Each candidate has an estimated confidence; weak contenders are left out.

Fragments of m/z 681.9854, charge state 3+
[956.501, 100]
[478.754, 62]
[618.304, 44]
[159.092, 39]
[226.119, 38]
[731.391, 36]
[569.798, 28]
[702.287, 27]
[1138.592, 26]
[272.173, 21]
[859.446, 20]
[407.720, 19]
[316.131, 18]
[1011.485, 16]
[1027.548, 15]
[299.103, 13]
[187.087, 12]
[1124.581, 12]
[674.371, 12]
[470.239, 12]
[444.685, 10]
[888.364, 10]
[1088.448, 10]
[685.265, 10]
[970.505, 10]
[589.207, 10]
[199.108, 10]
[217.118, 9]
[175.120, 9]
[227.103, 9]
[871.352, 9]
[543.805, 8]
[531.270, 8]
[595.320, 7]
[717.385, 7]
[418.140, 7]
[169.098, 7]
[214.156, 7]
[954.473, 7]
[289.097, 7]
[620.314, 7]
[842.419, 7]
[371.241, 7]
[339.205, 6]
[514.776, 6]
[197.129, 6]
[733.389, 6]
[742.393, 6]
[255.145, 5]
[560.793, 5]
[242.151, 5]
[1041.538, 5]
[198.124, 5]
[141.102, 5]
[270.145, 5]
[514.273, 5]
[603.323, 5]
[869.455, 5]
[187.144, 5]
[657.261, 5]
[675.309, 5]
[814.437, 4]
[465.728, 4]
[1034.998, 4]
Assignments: 141.102: internal AP-CO, 159.092: imm W, 169.098: internal AP, 175.120: y1, 197.129: internal VP, 198.124: internal PQ-CO, 214.156: internal QI-CO, 226.119: internal PQ, 242.151: internal QI, 255.145: y2-NH3, 272.173: y2, 289.097: b2, 316.131: internal WE, 339.205: internal PQI, 371.241: y3, 418.140: b3, 470.239: y8-NH3++, 478.754: y8++, 514.273: y9++, 514.776: y9++ 13C, 531.270: y4, 589.207: b5, 618.304: y5, 685.265: b6-NH3, 702.287: b6, 731.391: y6, 842.419: y7-NH3, 859.446: y7, 871.352: b7-NH3, 888.364: b7, 956.501: y8, 1027.548: y9, 1088.448: b9
Candidates, best first:
- C(cam)QENGLWEAPQISC(cam)VPR: 99%
Calculated monoisotopic mass: 2042.9302 Da
Taxon: Mus musculus
Order taken from the database: C1-Q2, N4-G5

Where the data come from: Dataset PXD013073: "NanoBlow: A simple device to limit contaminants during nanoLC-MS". Sampled organism(s): Mus musculus. Conditions of this sample: material: brain tryptic digest; dose: 100 ng peptide injected. The protease used was trypsin. Mass spectrometer: Q Exactive. Fragmentation method: HCD.